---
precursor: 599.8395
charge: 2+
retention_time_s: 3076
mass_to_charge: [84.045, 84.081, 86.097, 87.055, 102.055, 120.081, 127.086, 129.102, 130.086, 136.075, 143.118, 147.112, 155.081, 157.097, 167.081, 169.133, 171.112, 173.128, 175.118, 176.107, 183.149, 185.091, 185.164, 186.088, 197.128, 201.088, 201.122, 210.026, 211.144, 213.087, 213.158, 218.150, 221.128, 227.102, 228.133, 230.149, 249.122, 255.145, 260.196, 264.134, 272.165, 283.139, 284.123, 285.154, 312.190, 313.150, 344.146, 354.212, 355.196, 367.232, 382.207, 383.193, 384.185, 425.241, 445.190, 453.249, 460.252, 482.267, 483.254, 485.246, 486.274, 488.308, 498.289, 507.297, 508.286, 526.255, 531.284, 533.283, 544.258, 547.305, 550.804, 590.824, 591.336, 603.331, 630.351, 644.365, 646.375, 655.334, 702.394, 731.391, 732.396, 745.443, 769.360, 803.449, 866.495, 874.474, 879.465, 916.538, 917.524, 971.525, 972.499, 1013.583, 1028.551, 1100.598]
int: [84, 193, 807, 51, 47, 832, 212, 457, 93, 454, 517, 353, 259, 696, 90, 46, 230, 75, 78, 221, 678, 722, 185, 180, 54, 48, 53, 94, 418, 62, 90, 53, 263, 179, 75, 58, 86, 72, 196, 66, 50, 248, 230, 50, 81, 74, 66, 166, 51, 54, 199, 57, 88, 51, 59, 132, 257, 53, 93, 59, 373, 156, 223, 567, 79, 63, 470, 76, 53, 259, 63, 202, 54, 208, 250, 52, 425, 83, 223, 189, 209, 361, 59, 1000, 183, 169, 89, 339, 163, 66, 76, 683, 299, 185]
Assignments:
m/z 147.112: y(1) +K
m/z 260.196: y(2) +L
m/z 547.305: y(5) +SEA
m/z 646.375: y(6) +V
m/z 745.443: y(7) +V
m/z 486.274: y(9)(2+) +PE
m/z 1028.551: y(10) +G
m/z 171.112: b(2) +GI
m/z 228.133: b(3) +G
m/z 129.102: y(1)-H2O
m/z 130.086: y(1)-NH3
m/z 143.118: a(2)
m/z 284.123: internal GPE
m/z 383.193: internal GPEV
m/z 425.241: internal PEVV
m/z 84.045: E-H2O immonium
m/z 84.081: K-NH3 immonium
m/z 86.097: L/I immonium
m/z 102.055: E immonium
Peptide: GIGPEVVSEALK
Conf.: 0.98
Modified residues: none
Theoretical neutral mass: 1197.6605 Da
Bond coverage: 7 of 11
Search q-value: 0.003
Source protein: 3-isopropylmalate dehydrogenase (leuB, A0A9R0U733)
Measured neutral mass: 1197.664 Da
Specificity: one end was not made by the enzyme
Order not shown by the fragments: G1-I2, P4-E5, S8-A10
Apparently also in the isolation window: PSPLTVDEVLK (2+, m/z 599.34): b(2) 185.091, y(4) 488.308, y(5) 603.331, y(7) 803.449, y(8) 916.538, y(9) 1013.583

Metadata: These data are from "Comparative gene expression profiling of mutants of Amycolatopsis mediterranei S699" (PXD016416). This one is from Amycolatopsis mediterranei S699. Experimental condition: material: cells. The digest was prepared with trypsin. Note that the instrument was Q Exactive.